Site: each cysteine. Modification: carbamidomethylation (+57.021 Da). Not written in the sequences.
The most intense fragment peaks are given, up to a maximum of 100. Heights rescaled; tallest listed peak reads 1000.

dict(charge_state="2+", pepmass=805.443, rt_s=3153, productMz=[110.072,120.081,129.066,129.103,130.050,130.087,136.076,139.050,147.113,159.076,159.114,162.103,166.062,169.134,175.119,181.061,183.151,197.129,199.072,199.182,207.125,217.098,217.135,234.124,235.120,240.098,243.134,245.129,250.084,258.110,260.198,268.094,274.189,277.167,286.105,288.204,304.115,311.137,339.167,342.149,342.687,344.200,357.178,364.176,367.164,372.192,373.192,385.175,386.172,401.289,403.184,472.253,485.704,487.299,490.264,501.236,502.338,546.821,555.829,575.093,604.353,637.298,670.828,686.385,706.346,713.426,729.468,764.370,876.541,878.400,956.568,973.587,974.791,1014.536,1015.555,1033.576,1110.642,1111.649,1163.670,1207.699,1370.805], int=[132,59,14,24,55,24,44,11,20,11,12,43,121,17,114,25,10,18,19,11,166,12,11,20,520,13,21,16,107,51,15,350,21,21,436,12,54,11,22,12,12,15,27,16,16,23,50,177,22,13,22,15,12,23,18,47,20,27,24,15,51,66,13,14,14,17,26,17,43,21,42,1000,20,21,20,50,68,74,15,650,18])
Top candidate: (ac)-SSSVPHPFQVTLLR [0.99]
Modifications: acetylation on the N-terminus; Matched intensity: 72%; Source protein: Rho guanine nucleotide exchange factor 16 (ARHGEF16, Q5VV41); Species: Homo sapiens; Order taken from the database: Q9-V10
What each peak is: [(110.07, "imm. H"), (120.08, "imm. F"), (130.05, "b1"), (169.13, "internal-VP-CO"), (175.12, "y1"), (197.13, "internal-VP"), (199.07, "b2-H2O"), (207.13, "internal-PH-CO"), (217.14, "internal-PF-CO"), (235.12, "internal-PH"), (245.13, "internal-PF"), (286.11, "b3-H2O"), (288.20, "y2"), (304.12, "b3"), (373.19, "internal-PFQ"), (385.18, "b4-H2O"), (401.29, "y3"), (403.18, "b4"), (487.30, "y8(2+)"), (502.34, "y4"), (546.82, "y9-H2O(2+)"), (555.83, "y9(2+)"), (604.35, "y10(2+)"), (637.30, "b6"), (729.47, "y6"), (876.54, "y7"), (956.57, "y8-NH3"), (973.59, "y8"), (1110.64, "y9"), (1111.65, "y9 13C"), (1207.70, "y10")]

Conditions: The origin of the sample is Homo sapiens. Proteins were cut into peptides with trypsin. Fragmentation by HCD.